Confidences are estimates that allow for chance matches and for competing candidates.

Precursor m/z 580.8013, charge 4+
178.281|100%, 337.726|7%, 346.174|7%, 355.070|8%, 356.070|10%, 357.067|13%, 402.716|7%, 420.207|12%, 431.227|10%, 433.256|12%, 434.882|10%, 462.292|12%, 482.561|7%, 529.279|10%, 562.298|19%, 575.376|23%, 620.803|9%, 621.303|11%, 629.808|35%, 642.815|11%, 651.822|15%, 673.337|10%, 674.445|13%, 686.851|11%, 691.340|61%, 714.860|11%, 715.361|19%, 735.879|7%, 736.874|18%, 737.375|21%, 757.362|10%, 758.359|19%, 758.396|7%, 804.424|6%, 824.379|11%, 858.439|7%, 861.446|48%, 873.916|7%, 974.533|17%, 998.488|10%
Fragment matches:
- 462.292: y4
- 575.376: y5 +L
- 674.445: y6 +V
- 337.726: y6 2+
- 433.256: b3 +RYI
- 562.298: b4 +E
- 691.340: b5 +E
- 346.174: b5 2+
- 804.424: b6 +L
- 402.716: b6 2+
- 861.446: b7 +G
- 431.227: b7 2+
- 673.337: b5-H2O
Match: RYIEELGFAAYDAM[+15.9949]VLTLTK [0.90]
PTMs: oxidation on M14
Calculated monoisotopic mass: 2319.1821 Da
Error: -2.6 ppm
Cleavages seen: 8 of 19
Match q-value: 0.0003
Protein: Aspartyl/glutamyl-tRNA(Asn/Gln) amidotransferase subunit B (gatB, O30509)
Position in protein: 303-322
Species: Bacillus subtilis
Measured neutral mass: 2319.176 Da
Stretches of unproven order: R1-I3, F8-M14, T17-K20

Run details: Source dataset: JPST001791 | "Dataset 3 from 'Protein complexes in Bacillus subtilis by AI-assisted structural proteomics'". Sample source (organism): Bacillus subtilis subsp. subtilis str. 168. Recorded for this sample: strain: 168; material: cells, soluble proteome; treatment: in-cell crosslinking with DSSO; extract: crosslinked peptides enriched by cation exchange and size exclusion chromatography. The proteins were cleaved with trypsin. What were the spectra measured on? Orbitrap Fusion Lumos.